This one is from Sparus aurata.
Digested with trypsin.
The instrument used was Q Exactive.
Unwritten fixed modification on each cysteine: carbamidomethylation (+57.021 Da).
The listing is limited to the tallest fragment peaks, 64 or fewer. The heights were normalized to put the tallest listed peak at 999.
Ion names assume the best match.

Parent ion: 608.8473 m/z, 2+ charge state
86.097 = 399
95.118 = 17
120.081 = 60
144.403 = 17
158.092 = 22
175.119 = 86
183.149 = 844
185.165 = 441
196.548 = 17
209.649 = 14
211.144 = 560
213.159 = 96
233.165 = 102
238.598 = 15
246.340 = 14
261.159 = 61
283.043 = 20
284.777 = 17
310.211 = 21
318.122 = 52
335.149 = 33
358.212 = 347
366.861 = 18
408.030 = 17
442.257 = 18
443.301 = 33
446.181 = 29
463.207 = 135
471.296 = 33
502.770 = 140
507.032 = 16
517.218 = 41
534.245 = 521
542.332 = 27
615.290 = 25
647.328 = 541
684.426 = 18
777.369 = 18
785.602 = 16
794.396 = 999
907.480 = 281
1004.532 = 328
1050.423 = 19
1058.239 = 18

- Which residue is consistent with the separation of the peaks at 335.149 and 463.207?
  The gap amounts to 128.058; the matching residue is glutamine (Q) at residue mass 128.059.

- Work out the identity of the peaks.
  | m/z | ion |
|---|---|
| 794.40 | y6 |
| 183.15 | internal-IP-CO |
| 211.14 | internal-IP |
| 647.33 | y5 |
| 534.25 | y4 |
| 185.17 | a2 |
| 86.10 | imm L/I |
| 358.21 | internal-PLF |
| 1004.53 | y8 |
| 907.48 | y7 |
| 502.77 | y8++ |
| 463.21 | y3 |
| 233.17 | internal-LF-CO |
| 213.16 | b2 |
| 175.12 | y1 |
| 261.16 | internal-LF |
| 120.08 | imm F |
| 318.12 | y2-NH3 |
| 517.22 | y4-NH3 |
| 471.30 | internal-IPLF |
| 335.15 | y2 |
| 446.18 | y3-NH3 |
| 542.33 | internal-PLFIA |
| 158.09 | y1-NH3 |
| 310.21 | b3 |
| 777.37 | y6-NH3 |

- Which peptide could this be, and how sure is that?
  VIPLFIAQCR - 0.99

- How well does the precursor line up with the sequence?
  The error is +0.2 ppm, given a calculated m/z of 608.8472.

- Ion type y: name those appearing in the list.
  y1, y2, y3, y4, y5, y6, y7 and y8.

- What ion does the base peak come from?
  Assignment for m/z 794.396: y6, i.e. the last 6 residues (FIAQCR), charge 1+.